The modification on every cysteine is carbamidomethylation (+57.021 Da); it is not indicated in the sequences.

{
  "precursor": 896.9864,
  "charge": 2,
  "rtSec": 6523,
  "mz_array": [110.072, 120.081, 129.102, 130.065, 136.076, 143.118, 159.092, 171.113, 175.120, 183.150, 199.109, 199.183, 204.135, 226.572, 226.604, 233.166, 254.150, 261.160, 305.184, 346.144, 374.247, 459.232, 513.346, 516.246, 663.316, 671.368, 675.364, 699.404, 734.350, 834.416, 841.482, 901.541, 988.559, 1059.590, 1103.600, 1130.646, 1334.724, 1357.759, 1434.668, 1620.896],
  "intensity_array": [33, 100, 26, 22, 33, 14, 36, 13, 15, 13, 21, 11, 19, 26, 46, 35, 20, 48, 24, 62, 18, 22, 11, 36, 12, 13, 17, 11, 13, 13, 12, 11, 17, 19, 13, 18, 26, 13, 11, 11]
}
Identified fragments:
* 204.14 = y2
* 305.18 = y3
* 675.36 = y7
* 901.54 = y9
* 988.56 = y10
* 1059.59 = y11
* 1130.65 = y12
* 1334.72 = y14
* 199.11 = b2
* 346.14 = b3
* 459.23 = b4
* 516.25 = b5
* 663.32 = b6
* 734.35 = b7
* 129.10 = y1-H2O
* 171.11 = a2
* 120.08 = immonium F
Proposed peptide: (fo)-VAM(ox)IGFAASLLGEALTGK [strong]
Modified residues: formylation on the N-terminus and oxidation on M3; Formula: C80H133N19O25S; Monoisotopic mass: 1791.9441 Da; Share of listed intensity explained: 49%; Backbone bonds with an ion: 11 of 17; Order not shown by the fragments: V1-A2, G12-L15, G17-K18

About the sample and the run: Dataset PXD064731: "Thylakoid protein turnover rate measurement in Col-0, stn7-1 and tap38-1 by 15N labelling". The sample was taken from Arabidopsis thaliana. Sample details: strain: Col-0; genotype: wild type; treatment: 15N metabolic labelling. Digestion enzyme: trypsin. Fragmentation: HCD; instrument: Orbitrap Exploris 240.